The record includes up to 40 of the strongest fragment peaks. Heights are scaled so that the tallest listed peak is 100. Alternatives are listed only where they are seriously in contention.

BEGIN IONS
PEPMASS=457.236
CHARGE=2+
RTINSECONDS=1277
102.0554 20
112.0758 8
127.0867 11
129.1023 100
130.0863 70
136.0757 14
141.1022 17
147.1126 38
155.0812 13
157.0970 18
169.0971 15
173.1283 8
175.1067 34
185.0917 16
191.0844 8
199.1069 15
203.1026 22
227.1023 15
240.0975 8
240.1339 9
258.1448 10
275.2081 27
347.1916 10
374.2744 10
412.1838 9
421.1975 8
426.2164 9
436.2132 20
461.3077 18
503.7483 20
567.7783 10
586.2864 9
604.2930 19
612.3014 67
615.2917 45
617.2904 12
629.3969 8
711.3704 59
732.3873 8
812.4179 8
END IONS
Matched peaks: y1 +K at 147.1126, y2 +K at 275.2081, y3 +V at 374.2744, y4 +S at 461.3077, y5 +C[Trioxidation] at 612.3014, y6 +V at 711.3704, y7 +T at 812.4179, b2 +TT at 203.1026, y1-H2O at 129.1023, y1-NH3 at 130.0863, b2-H2O at 185.0917, a2 at 175.1067
Peptide matches: {"TTVC[Trioxidation]SVKK": "fairly confident, 90%"}
Elemental formula: C36H68N10O15S | Monoisotopic mass: 912.4586 Da | Intensity explained: 56% | Bonds covered: 7 of 7 | Source protein: Flavin-containing monooxygenase 5 (Fmo5, P97872) | Species: Mus musculus | Precursor neutral mass: 912.457 Da | Residues the ladder does not order: none

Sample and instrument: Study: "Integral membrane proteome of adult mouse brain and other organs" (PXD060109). Origin (species): Mus musculus. Conditions of this sample: genotype: wild type; material: bladder; extract: integral membrane fraction (carbonate-extracted); time: adult. Enzyme used for proteolysis: trypsin.